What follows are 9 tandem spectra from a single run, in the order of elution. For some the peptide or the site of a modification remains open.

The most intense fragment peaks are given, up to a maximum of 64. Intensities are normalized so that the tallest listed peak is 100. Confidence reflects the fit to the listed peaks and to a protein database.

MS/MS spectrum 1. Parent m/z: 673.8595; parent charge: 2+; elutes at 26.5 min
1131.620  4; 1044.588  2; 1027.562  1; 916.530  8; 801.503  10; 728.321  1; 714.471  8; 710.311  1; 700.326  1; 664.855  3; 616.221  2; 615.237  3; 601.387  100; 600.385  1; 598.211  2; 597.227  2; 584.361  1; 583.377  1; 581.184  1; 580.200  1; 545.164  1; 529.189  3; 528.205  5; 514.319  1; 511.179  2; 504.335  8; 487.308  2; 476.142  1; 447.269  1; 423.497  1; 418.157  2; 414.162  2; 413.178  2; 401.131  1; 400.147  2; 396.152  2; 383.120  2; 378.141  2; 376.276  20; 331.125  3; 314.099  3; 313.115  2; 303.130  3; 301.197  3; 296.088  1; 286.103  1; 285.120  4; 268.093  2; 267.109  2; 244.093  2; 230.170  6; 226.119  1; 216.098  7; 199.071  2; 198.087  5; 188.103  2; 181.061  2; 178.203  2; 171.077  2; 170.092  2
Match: QSSQDSLPQK[TMT6plex]
Posterior probability: 99%
Next best: nothing close
Formula: C53[13C]4H96N15[15N]O21
Theoretical neutral mass: 1345.7040 Da
Protein match: Alpha-mannosidase 2 (Man2a1, P27046)
Residues: 628-637
Marked peaks:
188.103  a2
198.087  b2-H2O
199.071  b2-NH3
216.098  b2
226.119  PQ internal
230.170  tag ion
244.093  QD internal
285.120  b3-H2O
286.103  b3-NH3
303.130  b3
313.115  SQD-H2O internal
331.125  SQD internal
376.276  y1
413.178  b4-H2O
414.162  b4-NH3
418.157  SSQD internal
487.308  y2-NH3
504.335  y2
528.205  b5-H2O
529.189  b5-NH3
583.377  y3-H2O
584.361  y3-NH3
601.387  y3
615.237  b6-H2O
616.221  b6-NH3
664.855  p-H2O^2
714.471  y4
728.321  b7-H2O
801.503  y5
916.530  y6
1027.562  y7-NH3
1044.588  y7
1131.620  y8

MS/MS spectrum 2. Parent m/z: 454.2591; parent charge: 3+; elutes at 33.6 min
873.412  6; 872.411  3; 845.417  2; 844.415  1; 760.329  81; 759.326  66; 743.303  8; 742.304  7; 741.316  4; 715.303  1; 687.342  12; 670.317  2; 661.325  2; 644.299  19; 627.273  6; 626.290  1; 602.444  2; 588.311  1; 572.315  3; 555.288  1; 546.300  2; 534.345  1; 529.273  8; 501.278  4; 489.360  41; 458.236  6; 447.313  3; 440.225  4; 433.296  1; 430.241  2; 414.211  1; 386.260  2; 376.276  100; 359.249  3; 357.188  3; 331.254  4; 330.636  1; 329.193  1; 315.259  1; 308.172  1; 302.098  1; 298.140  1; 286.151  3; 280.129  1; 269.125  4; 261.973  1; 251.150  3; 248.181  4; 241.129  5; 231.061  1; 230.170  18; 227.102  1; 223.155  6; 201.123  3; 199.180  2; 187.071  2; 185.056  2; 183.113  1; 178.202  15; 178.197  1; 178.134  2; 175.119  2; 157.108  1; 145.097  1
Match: REATADDLIK[TMT6plex]
Posterior probability: 99%
Next best: nothing close
Formula: C55[13C]4H102N15[15N]O20
Theoretical neutral mass: 1359.7561 Da
Protein match: DNA damage-binding protein 1 (Ddb1, Q3U1J4)
Residues: 1122-1131
Marked peaks:
187.071  AD internal
230.170  tag ion
231.061  DD internal
269.125  b2-NH3
286.151  b2
302.098  ADD internal
329.193  a3
357.188  b3
359.249  y1-NH3
376.276  y1
430.241  a4
440.225  b4-H2O
458.236  b4
489.360  y2
501.278  a5
529.273  b5
602.444  y3
626.290  b6-H2O
627.273  b6-NH3
644.299  b6
741.316  b7-H2O
742.304  b7-NH3
759.326  b7
844.415  a8
872.411  b8

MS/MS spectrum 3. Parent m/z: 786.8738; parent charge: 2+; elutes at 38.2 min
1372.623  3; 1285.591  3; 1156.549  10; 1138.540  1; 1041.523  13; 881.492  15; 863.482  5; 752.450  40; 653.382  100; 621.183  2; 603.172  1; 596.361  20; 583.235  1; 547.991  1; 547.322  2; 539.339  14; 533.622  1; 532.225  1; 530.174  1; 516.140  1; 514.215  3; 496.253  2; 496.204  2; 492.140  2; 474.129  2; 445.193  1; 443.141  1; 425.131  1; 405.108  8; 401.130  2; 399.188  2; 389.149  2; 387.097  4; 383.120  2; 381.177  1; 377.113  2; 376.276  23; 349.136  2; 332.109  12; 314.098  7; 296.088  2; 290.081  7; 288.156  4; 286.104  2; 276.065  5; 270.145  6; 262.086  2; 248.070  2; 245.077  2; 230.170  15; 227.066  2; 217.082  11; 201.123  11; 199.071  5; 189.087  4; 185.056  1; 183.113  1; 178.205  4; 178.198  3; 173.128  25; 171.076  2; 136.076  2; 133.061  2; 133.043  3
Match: SLSEDC[Carbamidomethyl]EVGGYK[TMT6plex]
Posterior probability: 99%
Next best: nothing close
Formula: C63[13C]4H106N15[15N]O25S
Theoretical neutral mass: 1571.7340 Da
Protein match: Cytochrome P450 4V2 (Cyp4v2, Q9DBW0)
Residues: 401-412
Marked peaks:
133.043  immonium C(cam)
136.076  immonium Y
173.128  a2
183.113  b2-H2O
189.087  SE-CO internal
199.071  SE-H2O internal
201.123  b2
217.082  SE internal
227.066  ED-H2O internal
230.170  tag ion
245.077  ED internal
248.070  DC[Carbamidomethyl]-CO internal
262.086  C[Carbamidomethyl]E-CO internal
270.145  b3-H2O
276.065  DC[Carbamidomethyl] internal
288.156  b3
290.081  C[Carbamidomethyl]E internal
314.098  SED-H2O internal
332.109  SED internal
376.276  y1
387.097  EDC[Carbamidomethyl]-H2O internal
389.149  C[Carbamidomethyl]EV internal
399.188  b4-H2O
405.108  EDC[Carbamidomethyl] internal
445.193  LSED internal
492.140  SEDC[Carbamidomethyl] internal
514.215  b5-H2O
532.225  b5
539.339  y2
596.361  y3
653.382  y4
752.450  y5
863.482  y6-H2O
881.492  y6
1041.523  y7
1138.540  y8-H2O
1156.549  y8
1285.591  y9
1372.623  y10

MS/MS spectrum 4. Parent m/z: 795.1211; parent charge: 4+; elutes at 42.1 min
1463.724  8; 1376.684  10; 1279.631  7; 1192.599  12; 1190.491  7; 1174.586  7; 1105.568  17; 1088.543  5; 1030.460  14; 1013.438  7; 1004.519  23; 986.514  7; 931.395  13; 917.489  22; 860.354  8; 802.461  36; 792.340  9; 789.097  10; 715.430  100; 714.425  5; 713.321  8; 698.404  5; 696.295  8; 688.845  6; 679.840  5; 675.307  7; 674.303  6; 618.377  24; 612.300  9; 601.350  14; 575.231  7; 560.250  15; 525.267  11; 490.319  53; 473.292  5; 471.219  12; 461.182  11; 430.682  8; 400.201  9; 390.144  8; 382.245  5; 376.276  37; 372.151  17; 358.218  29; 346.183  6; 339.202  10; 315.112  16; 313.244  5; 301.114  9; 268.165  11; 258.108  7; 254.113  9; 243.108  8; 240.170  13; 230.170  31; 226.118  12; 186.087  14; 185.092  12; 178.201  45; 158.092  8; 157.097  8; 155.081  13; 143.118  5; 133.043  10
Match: NADAVNQM[Oxidation]AVC[Carbamidomethyl]PGIAADSPSSTSDSPQNK[TMT6plex]
Posterior probability: 99%
Next best: nothing close
Formula: C125[13C]4H210N37[15N]O51S2
Theoretical neutral mass: 3176.4553 Da
Protein match: Multiple PDZ domain protein (Mpdz, Q8VBX6)
Residues: 1420-1448
Marked peaks:
133.043  immonium C(cam)
155.081  PG internal
157.097  SP-CO internal
158.092  a2
185.092  SP internal
186.087  b2
226.118  PQ internal
230.170  tag ion
243.108  NQ internal
258.108  ADA internal
268.165  PGI internal
301.114  b3
315.112  C[Carbamidomethyl]PG internal
339.202  PGIA internal
358.218  y4^2
372.151  b4
376.276  y1
390.144  NQM[Oxidation] internal
461.182  NQM[Oxidation]A internal
471.219  b5
473.292  y2-NH3
490.319  y2
525.267  PGIAAD internal
575.231  PSSTSD internal
601.350  y3-NH3
618.377  y3
679.840  y11-H2O^2
688.845  y11^2
696.295  b7-NH3
698.404  y4-NH3
713.321  b7
715.430  y4
802.461  y5
860.354  b8
917.489  y6
931.395  b9
986.514  y7-H2O
1004.519  y7
1013.438  b10-NH3
1030.460  b10
1088.543  y8-NH3
1105.568  y8
1174.586  y9-H2O
1190.491  b11
1192.599  y9
1279.631  y10
1376.684  y11
1463.724  y12

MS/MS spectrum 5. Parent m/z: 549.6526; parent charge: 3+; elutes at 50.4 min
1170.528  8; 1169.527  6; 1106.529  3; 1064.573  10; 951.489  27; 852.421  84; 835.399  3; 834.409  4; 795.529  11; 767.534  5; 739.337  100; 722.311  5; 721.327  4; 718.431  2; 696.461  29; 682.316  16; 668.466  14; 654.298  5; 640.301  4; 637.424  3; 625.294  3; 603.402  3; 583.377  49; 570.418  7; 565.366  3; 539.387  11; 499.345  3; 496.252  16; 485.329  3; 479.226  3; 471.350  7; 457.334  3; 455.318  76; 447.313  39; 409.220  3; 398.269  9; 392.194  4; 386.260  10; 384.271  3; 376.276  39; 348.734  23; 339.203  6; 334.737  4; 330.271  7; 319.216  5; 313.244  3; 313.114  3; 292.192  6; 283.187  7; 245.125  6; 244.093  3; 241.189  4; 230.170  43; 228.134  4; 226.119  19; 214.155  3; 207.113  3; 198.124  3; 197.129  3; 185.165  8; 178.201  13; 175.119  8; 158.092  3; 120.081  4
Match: K[TMT6plex]PQLVIGGESFSR
Posterior probability: 98%
Next best: nothing close
Formula: C71[13C]4H124N19[15N]O21
Theoretical neutral mass: 1645.9354 Da
Protein match: Phospholipase ABHD3 (Abhd3, Q91ZH7)
Residues: 55-67
Marked peaks:
120.081  immonium F
158.092  y1-NH3
175.119  y1
198.124  PQ-CO internal
226.119  PQ internal
228.134  IGG internal
230.170  tag ion
244.093  GGE internal
245.125  y2-NH3
283.187  b3-H2O^2
292.192  b3^2
330.271  a1
339.203  PQL internal
348.734  b4^2
392.194  y3-NH3
398.269  b5^2
409.220  y3
455.318  b2
479.226  y4-NH3
496.252  y4
565.366  b3-H2O
583.377  b3
625.294  y5
668.466  a4
682.316  y6
696.461  b4
721.327  y7-H2O
722.311  y7-NH3
739.337  y7
767.534  a5
795.529  b5
834.409  y8-H2O
835.399  y8-NH3
852.421  y8
951.489  y9
1064.573  y10

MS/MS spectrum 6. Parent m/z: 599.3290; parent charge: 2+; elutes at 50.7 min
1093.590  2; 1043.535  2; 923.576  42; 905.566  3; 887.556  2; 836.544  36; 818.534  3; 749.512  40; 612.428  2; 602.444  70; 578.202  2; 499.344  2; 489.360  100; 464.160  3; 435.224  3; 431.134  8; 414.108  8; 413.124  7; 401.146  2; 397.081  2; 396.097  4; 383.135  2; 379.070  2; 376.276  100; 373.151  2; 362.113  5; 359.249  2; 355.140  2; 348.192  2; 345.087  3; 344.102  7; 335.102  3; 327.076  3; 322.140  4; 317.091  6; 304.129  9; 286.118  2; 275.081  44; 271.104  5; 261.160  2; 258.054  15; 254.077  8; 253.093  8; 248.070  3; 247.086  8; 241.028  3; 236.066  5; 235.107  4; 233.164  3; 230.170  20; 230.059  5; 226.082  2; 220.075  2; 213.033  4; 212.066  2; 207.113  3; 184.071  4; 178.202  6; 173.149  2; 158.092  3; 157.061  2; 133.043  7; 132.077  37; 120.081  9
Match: NC[Carbamidomethyl]SSFLIK[TMT6plex]
Posterior probability: 99%
Next best: nothing close
Formula: C50[13C]4H89N12[15N]O15S
Theoretical neutral mass: 1196.6426 Da
Protein match: Large ribosomal subunit protein eL28 (Rpl28, P41105)
Residues: 12-19
Marked peaks:
120.081  immonium F
133.043  immonium C(cam)
207.113  SF-CO internal
220.075  C[Carbamidomethyl]S-CO internal
230.059  C[Carbamidomethyl]S-H2O internal
230.170  tag ion
233.164  FL-CO internal
235.107  SF internal
247.086  a2
248.070  C[Carbamidomethyl]S internal
258.054  b2-NH3
261.160  FL internal
275.081  b2
304.129  SSF-H2O internal
317.091  C[Carbamidomethyl]SS-H2O internal
322.140  SSF internal
335.102  C[Carbamidomethyl]SS internal
344.102  b3-H2O
345.087  b3-NH3
348.192  SFL internal
359.249  y1-NH3
362.113  b3
376.276  y1
431.134  b4-H2O
435.224  SSFL internal
489.360  y2
578.202  b5-H2O
602.444  y3
749.512  y4
818.534  y5-H2O
836.544  y5
905.566  y6-H2O
923.576  y6

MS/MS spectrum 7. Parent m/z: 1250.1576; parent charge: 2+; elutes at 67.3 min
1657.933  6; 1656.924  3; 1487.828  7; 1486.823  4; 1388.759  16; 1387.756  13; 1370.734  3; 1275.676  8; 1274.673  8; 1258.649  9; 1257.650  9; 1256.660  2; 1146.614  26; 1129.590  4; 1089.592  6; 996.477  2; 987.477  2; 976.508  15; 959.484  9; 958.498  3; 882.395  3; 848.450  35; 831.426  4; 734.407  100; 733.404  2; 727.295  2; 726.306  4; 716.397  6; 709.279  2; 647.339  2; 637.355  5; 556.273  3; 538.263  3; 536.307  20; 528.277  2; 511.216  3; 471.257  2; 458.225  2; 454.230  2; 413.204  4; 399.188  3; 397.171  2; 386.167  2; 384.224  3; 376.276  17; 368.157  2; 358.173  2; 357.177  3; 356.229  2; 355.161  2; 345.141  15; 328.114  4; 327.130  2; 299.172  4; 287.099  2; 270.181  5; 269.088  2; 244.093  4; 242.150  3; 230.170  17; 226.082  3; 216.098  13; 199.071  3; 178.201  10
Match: TNELGDGGVGLVLQGLQNPTC[Carbamidomethyl]K[TMT6plex]
Posterior probability: 99%
Next best: nothing close
Formula: C103[13C]4H180N29[15N]O36S
Theoretical neutral mass: 2498.3002 Da
Protein match: Ribonuclease inhibitor (Rnh1, Q91VI7)
Residues: 60-81
Marked peaks:
199.071  b2-NH3
216.098  b2
226.082  NE-H2O internal
230.170  tag ion
242.150  LQ internal
244.093  NE internal
270.181  VGL internal
287.099  GDGG internal
299.172  LQG internal
327.130  b3-H2O
328.114  b3-NH3
345.141  b3
357.177  NEL internal
376.276  y1
458.225  b4
536.307  y2
637.355  y3
716.397  y4-H2O
726.306  b8-H2O
727.295  b8-NH3
734.407  y4
831.426  y5-NH3
848.450  y5
882.395  b10-H2O
958.498  y6-H2O
959.484  y6-NH3
976.508  y6
1089.592  y7
1129.590  y8-NH3
1146.614  y8
1256.660  y9-H2O
1257.650  y9-NH3
1258.649  y9-NH3 13C
1274.673  y9
1275.676  y9 13C
1370.734  y10-NH3
1387.756  y10
1388.759  y10 13C
1486.823  y11
1487.828  y11 13C
1656.924  y13
1657.933  y13 13C

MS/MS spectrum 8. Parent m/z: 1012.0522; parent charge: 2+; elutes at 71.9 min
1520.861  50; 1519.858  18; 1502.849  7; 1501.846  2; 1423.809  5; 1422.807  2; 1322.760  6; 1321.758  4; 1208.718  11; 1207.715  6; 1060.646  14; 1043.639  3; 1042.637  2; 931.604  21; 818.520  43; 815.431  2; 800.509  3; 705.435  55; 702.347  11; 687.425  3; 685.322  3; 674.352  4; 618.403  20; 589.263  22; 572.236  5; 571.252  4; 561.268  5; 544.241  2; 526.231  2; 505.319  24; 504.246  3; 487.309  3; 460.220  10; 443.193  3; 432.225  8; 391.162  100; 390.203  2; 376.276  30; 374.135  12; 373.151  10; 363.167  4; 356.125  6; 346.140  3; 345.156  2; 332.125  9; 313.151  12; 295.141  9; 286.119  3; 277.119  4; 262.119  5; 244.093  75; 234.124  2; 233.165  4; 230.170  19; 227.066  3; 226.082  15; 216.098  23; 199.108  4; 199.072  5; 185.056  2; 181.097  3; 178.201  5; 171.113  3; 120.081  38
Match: NEFIPTNFEILSLEK[TMT6plex]
Posterior probability: 99%
Next best: nothing close
Formula: C91[13C]4H148N19[15N]O28
Theoretical neutral mass: 2022.0876 Da
Protein match: Insulin-degrading enzyme (Ide, Q9JHR7)
Residues: 528-542
Marked peaks:
120.081  immonium F
171.113  PT-CO internal
181.097  PT-H2O internal
199.108  PT internal
216.098  a2
226.082  b2-H2O
227.066  b2-NH3
230.170  tag ion
234.124  NF-CO internal
244.093  b2
262.119  NF internal
277.119  EF internal
295.141  PTN-H2O internal
313.151  PTN internal
363.167  a3
373.151  b3-H2O
374.135  b3-NH3
376.276  y1
390.203  EFI internal
391.162  b3
460.220  PTNF internal
487.309  y2-H2O
504.246  b4
505.319  y2
589.263  PTNFE internal
618.403  y3
674.352  a6
685.322  b6-NH3
687.425  y4-H2O
702.347  b6
705.435  y4
800.509  y5-H2O
818.520  y5
931.604  y6
1042.637  y7-H2O
1043.639  y7-H2O 13C
1060.646  y7
1207.715  y8
1321.758  y9
1322.760  y9 13C
1422.807  y10
1501.846  y11-H2O
1519.858  y11

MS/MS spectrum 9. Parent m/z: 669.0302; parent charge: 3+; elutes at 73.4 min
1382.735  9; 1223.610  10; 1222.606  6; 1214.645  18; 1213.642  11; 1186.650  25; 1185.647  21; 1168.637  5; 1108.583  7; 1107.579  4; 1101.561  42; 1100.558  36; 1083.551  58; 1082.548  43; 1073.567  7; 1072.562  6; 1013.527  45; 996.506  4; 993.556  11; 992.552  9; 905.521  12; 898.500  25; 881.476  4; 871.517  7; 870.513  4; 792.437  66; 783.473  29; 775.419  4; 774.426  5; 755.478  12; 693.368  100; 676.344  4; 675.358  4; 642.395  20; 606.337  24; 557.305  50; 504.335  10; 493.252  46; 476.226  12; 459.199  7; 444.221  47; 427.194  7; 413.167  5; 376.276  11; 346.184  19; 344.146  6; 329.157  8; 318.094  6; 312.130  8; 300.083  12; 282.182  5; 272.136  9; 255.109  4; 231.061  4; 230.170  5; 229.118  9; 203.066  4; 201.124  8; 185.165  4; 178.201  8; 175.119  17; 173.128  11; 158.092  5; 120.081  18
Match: [TMT6plex]-MFQRAQDDLIPAVDR as its M+1 isotope
Posterior probability: 75%
Next best: nothing close
Marked peaks:
120.081  immonium F
158.092  y1-NH3
175.119  y1
230.170  tag ion
272.136  y2-H2O
282.182  IPA internal
344.146  DDL internal
557.305  y5
774.426  b4-H2O
775.419  b4-NH3
783.473  y7
792.437  b4
881.476  y8-NH3
898.500  y8
996.506  y9-NH3
1013.527  y9

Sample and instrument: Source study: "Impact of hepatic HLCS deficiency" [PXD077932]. Biological source: Mus musculus. The sample: run type: fraction series; material: liver; genotype: Hlcs floxed; time: 24 h fasted; tmt mix: eGFP-injected control and iCre-injected Hlcs liver knockout; fraction: 3. Proteolytic enzyme: trypsin. Spectra were acquired by HCD fragmentation; the instrument was Orbitrap Fusion Lumos.